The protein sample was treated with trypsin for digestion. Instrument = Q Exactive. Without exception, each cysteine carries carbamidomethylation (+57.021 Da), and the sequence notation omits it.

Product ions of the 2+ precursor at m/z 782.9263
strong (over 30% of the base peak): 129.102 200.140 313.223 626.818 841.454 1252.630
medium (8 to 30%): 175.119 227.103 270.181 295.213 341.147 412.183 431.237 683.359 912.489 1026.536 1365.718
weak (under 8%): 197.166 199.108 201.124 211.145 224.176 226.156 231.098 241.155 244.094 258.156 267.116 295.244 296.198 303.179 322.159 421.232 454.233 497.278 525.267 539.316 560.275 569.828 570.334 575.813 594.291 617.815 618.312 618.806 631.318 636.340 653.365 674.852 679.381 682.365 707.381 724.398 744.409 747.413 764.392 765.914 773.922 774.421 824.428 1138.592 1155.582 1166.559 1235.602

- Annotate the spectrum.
  y1 = 175.12 | y2 = 303.18 | y3 = 431.24 | y4 = 560.28 | y5 = 631.32 | y6 = 744.41 | y7 = 841.45 | y7^2 = 421.23 | y8 = 912.49 | y9 = 1026.54 | y10 = 1155.58 | y11 = 1252.63 | y11^2 = 626.82 | y12 = 1365.72 | y12^2 = 683.36 | y13^2 = 747.41 | b2 = 200.14 | b3 = 313.22 | b5 = 539.32 | b6 = 653.37 | b7 = 724.40 | y7-17 = 824.43 | y11-17 = 1235.60 | y11-18^2 = 617.82 | y11-17^2 = 618.31 | y12-17^2 = 674.85 | b3-18 = 295.21 | b3-17 = 296.20 | b6-17 = 636.34 | b7-17 = 707.38 | parent-18^2 = 773.92 | parent-17^2 = 774.42 | int. PE-28 = 199.11 | int. LP = 211.15 | int. PE = 227.10 | int. EN = 244.09 | int. PEN = 341.15 | int. PENA = 412.18 | int. LPEN = 454.23

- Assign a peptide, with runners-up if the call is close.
  AKLPENAPLAEQQR 99%

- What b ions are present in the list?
  b2, b3, b5, b6 and b7.

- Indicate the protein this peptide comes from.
  Lipoprotein (C7S16_5583, A0AAW9CP16, Burkholderia thailandensis), residues 69 to 82.

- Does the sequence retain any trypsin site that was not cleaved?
  The sequence shows 1: after K2.